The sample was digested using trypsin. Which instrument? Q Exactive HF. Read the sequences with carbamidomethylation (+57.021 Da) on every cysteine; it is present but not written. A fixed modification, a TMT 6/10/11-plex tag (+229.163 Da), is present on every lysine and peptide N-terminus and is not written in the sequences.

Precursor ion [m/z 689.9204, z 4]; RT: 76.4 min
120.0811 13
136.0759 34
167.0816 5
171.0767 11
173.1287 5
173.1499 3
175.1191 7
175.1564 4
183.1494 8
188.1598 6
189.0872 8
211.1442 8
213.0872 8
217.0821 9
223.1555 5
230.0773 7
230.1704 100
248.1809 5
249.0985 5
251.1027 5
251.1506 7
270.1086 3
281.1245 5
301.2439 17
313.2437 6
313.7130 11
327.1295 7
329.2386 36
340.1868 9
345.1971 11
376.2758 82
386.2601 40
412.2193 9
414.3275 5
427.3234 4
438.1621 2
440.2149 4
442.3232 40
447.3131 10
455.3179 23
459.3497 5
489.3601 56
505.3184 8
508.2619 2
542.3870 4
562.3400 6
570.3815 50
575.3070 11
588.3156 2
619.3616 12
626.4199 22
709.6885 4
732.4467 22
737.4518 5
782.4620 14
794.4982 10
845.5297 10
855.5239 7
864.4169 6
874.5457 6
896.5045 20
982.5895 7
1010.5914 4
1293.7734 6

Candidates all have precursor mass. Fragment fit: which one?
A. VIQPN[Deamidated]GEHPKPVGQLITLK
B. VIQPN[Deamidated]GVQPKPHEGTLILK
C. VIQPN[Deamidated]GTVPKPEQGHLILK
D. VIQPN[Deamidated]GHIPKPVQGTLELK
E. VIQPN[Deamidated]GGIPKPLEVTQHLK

Best fit: E
Matches among the b and y ions: 6 for A, 6 for B, 6 for C, 6 for D and 13 for E.

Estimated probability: 98%
Annotation:
376.2758  y1
489.3601  y2
626.4199  y3
313.7130  y3²⁺
855.5239  y5
1293.7734  y9
874.5457  y11²⁺
329.2386  b1
442.3232  b2
570.3815  b3
782.4620  b5
896.5045  b7
732.4467  b10²⁺
737.4518  y4-NH3
301.2439  a1
414.3275  a2
542.3870  a3
183.1494  int IP-CO
211.1442  int IP
213.0872  int PN[Deamidated]
223.1555  int HL-CO
230.0773  int N[Deamidated]GG
251.1506  int HL
270.1086  int PN[Deamidated]G
327.1295  int PN[Deamidated]GG
340.1868  int PLE
427.3234  int PK-CO
440.2149  int PN[Deamidated]GGI
455.3179  int PK
794.4982  int PKPLE
230.1704  whole tag